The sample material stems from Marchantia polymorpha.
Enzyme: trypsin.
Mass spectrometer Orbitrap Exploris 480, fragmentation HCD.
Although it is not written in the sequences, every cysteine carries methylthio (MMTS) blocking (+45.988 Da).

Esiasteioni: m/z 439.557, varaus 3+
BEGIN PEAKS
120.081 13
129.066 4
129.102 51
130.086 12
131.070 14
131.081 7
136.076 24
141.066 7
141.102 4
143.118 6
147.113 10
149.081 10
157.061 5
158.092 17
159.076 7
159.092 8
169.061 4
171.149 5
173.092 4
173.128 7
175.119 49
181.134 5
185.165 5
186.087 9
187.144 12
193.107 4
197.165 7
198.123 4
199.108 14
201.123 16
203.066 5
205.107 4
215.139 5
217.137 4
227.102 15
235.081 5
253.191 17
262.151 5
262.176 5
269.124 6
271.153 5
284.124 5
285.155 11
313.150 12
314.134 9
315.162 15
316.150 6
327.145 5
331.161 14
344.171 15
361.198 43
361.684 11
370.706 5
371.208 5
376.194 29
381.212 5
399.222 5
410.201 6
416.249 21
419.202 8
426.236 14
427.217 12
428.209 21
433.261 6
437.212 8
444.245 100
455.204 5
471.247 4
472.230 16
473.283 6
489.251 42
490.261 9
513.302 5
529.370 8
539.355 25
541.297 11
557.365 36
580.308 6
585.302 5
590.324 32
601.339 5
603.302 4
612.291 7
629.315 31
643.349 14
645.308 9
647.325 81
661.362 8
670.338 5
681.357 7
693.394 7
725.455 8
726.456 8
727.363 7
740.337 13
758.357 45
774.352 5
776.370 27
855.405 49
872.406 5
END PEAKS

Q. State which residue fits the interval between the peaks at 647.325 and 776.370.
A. Observed 129.045, residue mass 129.043, matched to glutamate (E).

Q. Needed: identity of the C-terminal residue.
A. The residue is arginine (R).

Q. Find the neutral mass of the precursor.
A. By the relation M = (m/z − 1.00728) × 3, M is 1315.649 Da.

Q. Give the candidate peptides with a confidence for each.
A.
1) KSDLPEGTQWR: 0.99

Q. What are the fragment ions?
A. 175.119 y(1), 361.198 y(2), 489.251 y(3), 647.325 y(5), 776.370 y(6), 437.212 y(7)++, 331.161 b(3), 444.245 b(4), 541.297 b(5), 271.153 b(5)++, 670.338 b(6), 727.363 b(7), 158.092 y(1)-NH3, 344.171 y(2)-NH3, 471.247 y(3)-H2O, 472.230 y(3)-NH3, 629.315 y(5)-H2O, 315.162 y(5)-H2O++, 758.357 y(6)-H2O, 855.405 y(7)-H2O, 428.209 y(7)-H2O++, 198.123 b(2)-H2O, 199.108 b(2)-NH3, 313.150 b(3)-H2O, 314.134 b(3)-NH3, 426.236 b(4)-H2O, 427.217 b(4)-NH3, 262.151 b(5)-H2O++, 416.249 a(4), 513.302 a(5), 131.081 GT-CO internal, 141.066 GT-H2O internal, 159.076 GT internal, 203.066 SD internal, 227.102 PE internal, 284.124 PEG internal, 316.150 SDL internal, 159.092 imm(W)